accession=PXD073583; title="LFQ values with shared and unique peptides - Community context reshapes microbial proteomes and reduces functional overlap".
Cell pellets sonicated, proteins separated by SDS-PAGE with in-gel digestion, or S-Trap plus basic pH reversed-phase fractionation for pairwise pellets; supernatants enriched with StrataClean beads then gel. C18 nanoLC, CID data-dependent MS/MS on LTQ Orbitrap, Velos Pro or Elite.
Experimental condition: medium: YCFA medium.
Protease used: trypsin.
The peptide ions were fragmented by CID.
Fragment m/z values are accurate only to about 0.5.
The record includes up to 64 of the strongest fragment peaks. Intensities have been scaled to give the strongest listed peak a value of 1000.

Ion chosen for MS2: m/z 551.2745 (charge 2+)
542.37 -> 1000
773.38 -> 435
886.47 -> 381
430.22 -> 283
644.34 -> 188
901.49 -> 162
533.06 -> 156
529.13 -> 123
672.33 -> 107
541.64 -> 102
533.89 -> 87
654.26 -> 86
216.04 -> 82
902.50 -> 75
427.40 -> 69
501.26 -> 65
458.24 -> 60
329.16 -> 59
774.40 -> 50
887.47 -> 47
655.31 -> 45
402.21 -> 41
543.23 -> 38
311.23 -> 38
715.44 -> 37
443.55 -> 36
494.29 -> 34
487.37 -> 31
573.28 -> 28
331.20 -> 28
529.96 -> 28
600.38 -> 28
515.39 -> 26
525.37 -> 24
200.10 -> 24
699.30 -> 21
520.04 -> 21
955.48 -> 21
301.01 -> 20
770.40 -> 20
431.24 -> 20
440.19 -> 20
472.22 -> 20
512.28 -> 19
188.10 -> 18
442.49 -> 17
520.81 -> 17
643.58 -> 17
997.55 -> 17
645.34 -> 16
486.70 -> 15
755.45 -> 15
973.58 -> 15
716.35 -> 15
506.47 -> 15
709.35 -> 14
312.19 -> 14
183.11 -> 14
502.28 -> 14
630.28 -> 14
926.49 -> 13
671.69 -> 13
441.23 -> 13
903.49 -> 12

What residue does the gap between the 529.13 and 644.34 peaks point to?
The step is 115.21; aspartate (D) has residue mass 115.03 and matches it.

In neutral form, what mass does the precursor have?
Result 1100.534 Da; calc: (m/z − 1.00728) × 2.

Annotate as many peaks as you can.
y4 at 430.22, y5 +V at 529.13, y6 +D at 644.34, y7 +E at 773.38, y8 +L at 886.47, y9++ +T at 494.29, b2 +NT at 216.04, b3 +L at 329.16, b4 +E at 458.24, b5 +D at 573.28, b6 +V at 672.33, b9 +PAD at 955.48, b3-H2O at 311.23, b6-H2O at 654.26, prec-H2O++ at 542.37, y4 isotope at 431.24, y5 isotope at 529.96, y6 isotope at 645.34, y7 isotope at 774.40, y8 isotope at 887.47

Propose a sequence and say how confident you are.
* NTLEDVPADK, probability 99%

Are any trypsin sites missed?
No missed sites.